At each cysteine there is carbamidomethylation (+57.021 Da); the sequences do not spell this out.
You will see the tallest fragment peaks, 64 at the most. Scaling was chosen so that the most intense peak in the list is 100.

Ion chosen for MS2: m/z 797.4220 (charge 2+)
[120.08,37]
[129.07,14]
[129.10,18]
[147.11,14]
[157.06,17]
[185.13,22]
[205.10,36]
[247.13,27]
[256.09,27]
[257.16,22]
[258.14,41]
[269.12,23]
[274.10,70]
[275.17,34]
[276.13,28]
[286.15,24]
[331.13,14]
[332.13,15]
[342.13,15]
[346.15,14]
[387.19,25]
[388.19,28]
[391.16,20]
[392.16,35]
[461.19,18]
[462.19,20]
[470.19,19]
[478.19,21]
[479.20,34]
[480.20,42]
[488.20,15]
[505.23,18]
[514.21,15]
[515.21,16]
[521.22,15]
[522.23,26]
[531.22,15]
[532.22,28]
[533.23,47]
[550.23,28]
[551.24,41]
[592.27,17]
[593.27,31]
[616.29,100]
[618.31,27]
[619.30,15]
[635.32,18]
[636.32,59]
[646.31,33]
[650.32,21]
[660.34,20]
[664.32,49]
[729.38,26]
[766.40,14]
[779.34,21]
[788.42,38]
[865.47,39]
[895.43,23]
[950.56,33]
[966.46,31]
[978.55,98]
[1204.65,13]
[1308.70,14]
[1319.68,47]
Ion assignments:
147.11	y1 +K
275.17	y2 +Q
616.29	y5 +PED
729.38	y6 +L
1308.70	y11
286.15	b2 +ER
766.40	b6
865.47	b7 +V
978.55	b8 +L
1204.65	b10 +PE
1319.68	b11 +D
660.34	b11^2+
129.10	y1-H2O
257.16	y2-H2O
258.14	y2-NH3
269.12	b2-NH3
950.56	a8
788.42	p-H2O^2+
342.13	internal PED
470.19	internal PEDQ
120.08	Imm-F
Putative peptide: ERPFVHVLPEDQK, 0.99
Modifications: none | Bonds covered: 7 of 12 | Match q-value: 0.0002 | Source protein: PAP2 family protein (MXAN_2614, Q1D940) | Precursor neutral mass: 1592.829 Da | Order taken from the database: E1-R2, P3-H6, P9-E10

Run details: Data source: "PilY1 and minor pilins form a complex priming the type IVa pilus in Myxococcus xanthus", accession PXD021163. Species: Myxococcus xanthus DK 1622. Conditions of this sample: strain: DK1622 derivative. The enzyme used for digestion was trypsin. The experiment used Q Exactive as its mass spectrometer.